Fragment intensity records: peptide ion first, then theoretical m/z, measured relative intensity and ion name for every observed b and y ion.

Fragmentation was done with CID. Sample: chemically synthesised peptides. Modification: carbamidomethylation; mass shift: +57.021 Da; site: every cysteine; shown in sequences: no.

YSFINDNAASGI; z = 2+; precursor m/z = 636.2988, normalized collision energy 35
- 189.123(125) y_2
- 251.103(38) b_2
- 276.155(352) y_3
- 347.193(168) y_4
- 398.171(158) b_3
- 418.230(227) y_5
- 511.255(611) b_4
- 532.273(313) y_6
- 625.298(416) b_5
- 647.299(178) y_7
- 740.325(347) b_6
- 761.342(1000) y_8
- 854.368(216) b_7
- 874.427(171) y_9
- 925.405(354) b_8
- 996.442(951) b_9
- 1021.495(34) y_10
- 1083.474(690) b_10
- 1108.527(2) y_11
- 1140.496(551) b_11

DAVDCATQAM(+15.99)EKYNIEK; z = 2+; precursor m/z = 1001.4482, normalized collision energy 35
- 286.140(35) b_3
- 389.239(351) y_3
- 401.167(134) b_4
- 503.282(702) y_4
- 561.197(199) b_5
- 571.282(134) y_9++
- 632.234(603) b_6
- 635.311(113) y_10++
- 666.346(819) y_5
- 733.282(328) b_7
- 750.311(347) b_13++
- 794.441(1000) y_6
- 807.332(279) b_14++
- 861.341(639) b_8
- 863.874(233) b_15++
- 908.416(231) y_15++
- 923.483(617) y_7
- 928.396(186) b_16++
- 932.378(703) b_9
- 943.935(423) y_16++
- 1070.519(493) y_8
- 1079.413(434) b_10
- 1141.556(632) y_9
- 1208.456(261) b_11
- 1269.614(197) y_10
- 1336.551(181) b_12
- 1370.662(593) y_11
- 1441.699(134) y_12
- 1499.614(192) b_13
- 1601.730(26) y_13
- 1613.657(222) b_14
- 1716.757(12) y_14
- 1726.741(105) b_15

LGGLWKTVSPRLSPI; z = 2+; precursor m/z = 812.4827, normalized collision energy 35
- 316.187(23) y_3
- 341.218(25) b_4
- 385.232(10) y_7++
- 428.258(15) b_8++
- 429.271(5) y_4
- 485.290(16) y_9++
- 527.298(307) b_5
- 549.338(45) y_10++
- 585.372(143) y_5
- 598.351(87) b_11++
- 642.377(159) y_11++
- 655.393(136) b_6
- 682.425(521) y_6
- 698.409(218) b_13++
- 698.919(218) y_12++
- 727.430(82) y_13++
- 746.935(602) b_14++
- 755.941(130) y_14++
- 756.440(349) b_7
- 769.457(567) y_7
- 855.509(139) b_8
- 868.525(385) y_8
- 942.541(135) b_9
- 969.573(1000) y_9
- 1039.594(7) b_10
- 1097.668(502) y_10
- 1195.695(14) b_11
- 1283.747(89) y_11
- 1395.811(53) b_13
- 1396.831(45) y_12